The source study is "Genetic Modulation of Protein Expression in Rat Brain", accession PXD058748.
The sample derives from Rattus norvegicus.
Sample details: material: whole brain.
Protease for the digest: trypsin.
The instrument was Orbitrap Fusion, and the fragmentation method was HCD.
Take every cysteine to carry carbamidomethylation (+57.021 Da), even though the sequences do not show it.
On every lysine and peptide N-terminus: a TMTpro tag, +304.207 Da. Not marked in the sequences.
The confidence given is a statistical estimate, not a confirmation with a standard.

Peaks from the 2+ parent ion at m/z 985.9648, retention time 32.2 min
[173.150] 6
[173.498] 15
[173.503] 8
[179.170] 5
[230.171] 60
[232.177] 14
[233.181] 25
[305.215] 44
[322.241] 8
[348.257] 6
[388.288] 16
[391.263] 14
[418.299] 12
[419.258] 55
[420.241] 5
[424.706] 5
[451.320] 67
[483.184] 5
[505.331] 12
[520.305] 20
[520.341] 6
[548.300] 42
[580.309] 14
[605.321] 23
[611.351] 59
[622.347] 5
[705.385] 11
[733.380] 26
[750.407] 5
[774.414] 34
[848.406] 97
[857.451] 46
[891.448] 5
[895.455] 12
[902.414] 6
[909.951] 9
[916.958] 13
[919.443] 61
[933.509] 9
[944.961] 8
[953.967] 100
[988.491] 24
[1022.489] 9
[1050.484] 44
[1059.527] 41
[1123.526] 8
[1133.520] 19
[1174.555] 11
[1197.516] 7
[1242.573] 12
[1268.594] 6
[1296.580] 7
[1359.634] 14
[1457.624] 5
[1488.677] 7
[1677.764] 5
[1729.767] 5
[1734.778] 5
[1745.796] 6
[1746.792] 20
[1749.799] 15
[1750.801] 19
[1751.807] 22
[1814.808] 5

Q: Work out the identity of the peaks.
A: y1 +K = 451.320, y2 +C = 611.351, y3 +Y = 774.414, y6 +AMM(+15.99) = 1123.526, b1 +N = 419.258, b2 +E = 548.300, b3 +G = 605.321, b4 +Q = 733.380, b5 +D = 848.406, b6 +A = 919.443, b7 +M = 1050.484, b8 +M(+15.99) = 1197.516, y4-CH4SO = 857.451, y5-CH4SO = 988.491, y6-CH4SO = 1059.527, y7-CH4SO = 1174.555, y9-CH4SO = 1359.634, y10-CH4SO = 1488.677, b6-NH3 = 902.414, b8-CH4SO = 1133.520, b9-CH4SO = 1296.580, a1 = 391.263, a2 = 520.305, a4 = 705.385, a6 = 891.448, a7 = 1022.489, precursor-CH4SO(2+) = 953.967, tag ion = 305.215

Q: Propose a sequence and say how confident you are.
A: NEGQDAMM(+15.99)YCK
Match confidence: confident

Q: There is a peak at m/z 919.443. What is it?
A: Identity of m/z 919.443: b6 - the first 6 residues (NEGQDA), charge 1+.